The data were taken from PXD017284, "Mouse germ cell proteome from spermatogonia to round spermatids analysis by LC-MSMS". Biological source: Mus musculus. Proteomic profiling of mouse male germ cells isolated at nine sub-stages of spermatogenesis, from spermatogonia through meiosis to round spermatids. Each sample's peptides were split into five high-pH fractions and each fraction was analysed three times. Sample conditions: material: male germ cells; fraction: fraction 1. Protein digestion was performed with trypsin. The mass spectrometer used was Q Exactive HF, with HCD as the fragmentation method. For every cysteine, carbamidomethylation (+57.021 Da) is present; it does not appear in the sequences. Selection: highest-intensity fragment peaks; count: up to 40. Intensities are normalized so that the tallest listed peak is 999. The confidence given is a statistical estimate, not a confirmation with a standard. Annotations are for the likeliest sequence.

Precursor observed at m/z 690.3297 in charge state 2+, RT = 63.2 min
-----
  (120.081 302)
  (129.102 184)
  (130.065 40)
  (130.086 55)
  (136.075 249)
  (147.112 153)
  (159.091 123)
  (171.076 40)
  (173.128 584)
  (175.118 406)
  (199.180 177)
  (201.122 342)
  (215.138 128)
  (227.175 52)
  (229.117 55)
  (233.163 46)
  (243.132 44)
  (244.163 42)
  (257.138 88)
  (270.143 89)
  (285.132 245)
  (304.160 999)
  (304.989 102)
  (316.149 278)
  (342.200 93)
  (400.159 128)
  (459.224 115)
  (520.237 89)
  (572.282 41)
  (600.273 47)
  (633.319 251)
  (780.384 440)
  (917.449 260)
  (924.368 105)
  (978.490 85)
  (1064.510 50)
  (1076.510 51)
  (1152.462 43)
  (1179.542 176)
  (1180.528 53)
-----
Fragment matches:
175.118,y1 +R
304.160,y2 +E
520.237,y4 +TD
633.319,y5 +L
780.384,y6 +F
917.449,y7 +H
459.224,y7++
1064.510,y8 +F
1179.542,y9 +D
201.122,b2 +TV
316.149,b3 +D
600.273,b5 +FH
1076.510,b9
173.128,a2
572.282,a5
215.138,internal LT
257.138,internal FH-CO
285.132,internal FH
400.159,internal DFH
120.081,immonium F
Proposed sequence: TVDFHFLTDER - 0.99
Modified residues: none
Molecular formula: C62H90N16O20
Calculated monoisotopic mass: 1378.6517 Da
Precursor error: -5.0 ppm
Cleavages seen: 8 of 10
From protein: Targeting protein for Xklp2 (Tpx2, A2APB8)
Residues: 259-269
Species: Mus musculus